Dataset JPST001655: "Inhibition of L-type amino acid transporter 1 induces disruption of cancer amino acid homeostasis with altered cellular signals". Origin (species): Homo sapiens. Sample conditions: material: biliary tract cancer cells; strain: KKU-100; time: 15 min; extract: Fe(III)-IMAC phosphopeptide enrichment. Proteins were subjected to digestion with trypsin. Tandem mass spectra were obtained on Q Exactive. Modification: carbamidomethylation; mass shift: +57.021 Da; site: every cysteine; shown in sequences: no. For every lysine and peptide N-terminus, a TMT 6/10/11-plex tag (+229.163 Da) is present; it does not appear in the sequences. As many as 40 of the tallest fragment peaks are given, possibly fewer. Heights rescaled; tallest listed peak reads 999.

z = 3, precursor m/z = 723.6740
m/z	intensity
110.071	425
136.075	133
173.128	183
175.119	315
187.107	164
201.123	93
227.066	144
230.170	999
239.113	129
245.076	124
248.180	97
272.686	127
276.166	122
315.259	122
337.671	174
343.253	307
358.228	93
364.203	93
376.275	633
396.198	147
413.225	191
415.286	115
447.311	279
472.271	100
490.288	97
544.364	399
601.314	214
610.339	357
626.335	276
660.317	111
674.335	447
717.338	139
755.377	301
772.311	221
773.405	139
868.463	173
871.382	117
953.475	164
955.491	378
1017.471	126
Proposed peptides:
1. LM(ox)S(ph)DVEDVSLENVHTR | high
Modified residues: oxidation on M2 and phosphorylation on S3 | Elemental formula: C84[13C]4H147N23[15N]O35PS | Calculated monoisotopic mass: 2168.0024 Da | Intensity explained: 64% | Cleavages seen: 11 of 15 | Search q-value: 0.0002 | Precursor neutral mass: 2168.000 Da
Peak assignments: 110.071 = Imm-H, 173.128 = internal SL-CO, 175.119 = y1+, 187.107 = internal VS, 201.123 = internal SL, 227.066 = internal ED-H2O, 230.170 = cleaved tag, 239.113 = internal HT, 245.076 = internal ED, 276.166 = y2+, 315.259 = a1+, 343.253 = b1+, 396.198 = y3-NH3+, 413.225 = y3+, 490.288 = b2+, 626.335 = y5+, 674.335 = b4-H3PO4+, 755.377 = y6+, 772.311 = b4+, 773.405 = b5-H3PO4+, 868.463 = y7+, 871.382 = b5+, 955.491 = y8+, 1017.471 = b7-H3PO4+